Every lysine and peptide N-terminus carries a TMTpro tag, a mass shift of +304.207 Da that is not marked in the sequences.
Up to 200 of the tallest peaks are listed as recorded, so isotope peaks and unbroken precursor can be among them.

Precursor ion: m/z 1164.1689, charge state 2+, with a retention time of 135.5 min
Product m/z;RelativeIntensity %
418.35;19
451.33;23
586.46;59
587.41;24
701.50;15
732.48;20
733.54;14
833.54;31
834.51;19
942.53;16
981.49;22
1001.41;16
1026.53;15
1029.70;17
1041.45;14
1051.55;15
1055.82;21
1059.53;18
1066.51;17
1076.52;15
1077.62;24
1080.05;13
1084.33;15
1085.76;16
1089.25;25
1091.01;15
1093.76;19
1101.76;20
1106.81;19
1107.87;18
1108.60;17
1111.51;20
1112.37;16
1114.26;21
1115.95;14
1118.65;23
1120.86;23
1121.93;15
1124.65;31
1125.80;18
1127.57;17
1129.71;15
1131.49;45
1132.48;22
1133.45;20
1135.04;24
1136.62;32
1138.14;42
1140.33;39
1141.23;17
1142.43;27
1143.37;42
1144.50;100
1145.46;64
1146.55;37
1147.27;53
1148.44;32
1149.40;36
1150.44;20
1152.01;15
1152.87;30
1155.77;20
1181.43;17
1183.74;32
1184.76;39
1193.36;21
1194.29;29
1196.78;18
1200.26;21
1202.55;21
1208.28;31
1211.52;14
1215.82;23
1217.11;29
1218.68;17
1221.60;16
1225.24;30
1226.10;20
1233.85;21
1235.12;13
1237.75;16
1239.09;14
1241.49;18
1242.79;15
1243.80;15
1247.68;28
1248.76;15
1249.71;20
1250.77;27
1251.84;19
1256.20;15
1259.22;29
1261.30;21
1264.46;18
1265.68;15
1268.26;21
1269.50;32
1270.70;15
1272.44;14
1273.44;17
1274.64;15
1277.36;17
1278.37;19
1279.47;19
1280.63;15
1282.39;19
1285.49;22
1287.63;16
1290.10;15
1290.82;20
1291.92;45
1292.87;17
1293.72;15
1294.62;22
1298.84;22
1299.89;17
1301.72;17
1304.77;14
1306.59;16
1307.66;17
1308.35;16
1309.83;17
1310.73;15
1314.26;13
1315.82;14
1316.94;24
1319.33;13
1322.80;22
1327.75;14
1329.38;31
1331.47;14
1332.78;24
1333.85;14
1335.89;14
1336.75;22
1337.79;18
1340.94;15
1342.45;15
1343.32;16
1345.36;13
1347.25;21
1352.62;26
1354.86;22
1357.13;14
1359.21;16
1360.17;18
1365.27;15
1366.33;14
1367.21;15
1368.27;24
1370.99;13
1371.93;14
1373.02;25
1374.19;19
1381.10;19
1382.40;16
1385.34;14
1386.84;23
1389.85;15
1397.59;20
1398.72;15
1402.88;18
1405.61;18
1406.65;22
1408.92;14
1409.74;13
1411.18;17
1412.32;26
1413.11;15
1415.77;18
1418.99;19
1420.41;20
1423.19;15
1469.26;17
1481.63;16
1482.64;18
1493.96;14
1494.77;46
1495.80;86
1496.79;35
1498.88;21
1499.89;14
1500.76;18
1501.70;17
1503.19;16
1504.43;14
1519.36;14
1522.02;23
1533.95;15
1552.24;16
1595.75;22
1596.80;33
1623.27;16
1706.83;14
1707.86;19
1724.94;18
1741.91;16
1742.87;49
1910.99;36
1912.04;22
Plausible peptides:
1) ISVQTPVDQLLQDGLQLR	probable
Modified residues: only the fixed ones
Molecular formula: C96[13C]7H176N26[15N]2O32
Monoisotopic mass: 2326.3181 Da
Intensity explained: 14%
Organism: Homo sapiens
Precursor neutral mass: 2326.323 Da
Residues whose order the peaks leave open: S2-Q4, P6-V7, G14-R18
Fragment ions: b1 = 418.35; y5 = 586.46; y5 13C = 587.41; y6 = 701.50; b4 = 732.48; b5 = 833.54; b5 13C = 834.51; y8 = 942.53; b7 = 1029.70; y9 = 1055.82; b8-NH3 = 1127.57; b8 = 1144.50; b8 13C = 1145.46; y10 = 1183.74; y11 = 1298.84; y11 13C = 1299.89; y13 = 1494.77; b11 = 1498.88; b11 13C = 1499.89; b13-NH3 = 1724.94; b13 = 1741.91

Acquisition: The sample material stems from Homo sapiens. HEK293T cells were subjected to Torin1 treatment or withdrawal of single amino acids, and newly synthesized proteins were labelled with azidohomoalanine, enriched on streptavidin and quantified by TMTpro 16plex. Proteolysis was carried out with trypsin. The fragmentation method was CID, and the measurements were made on Orbitrap Fusion Lumos. Low-resolution MS/MS; allow 0.5 m/z on fragment masses.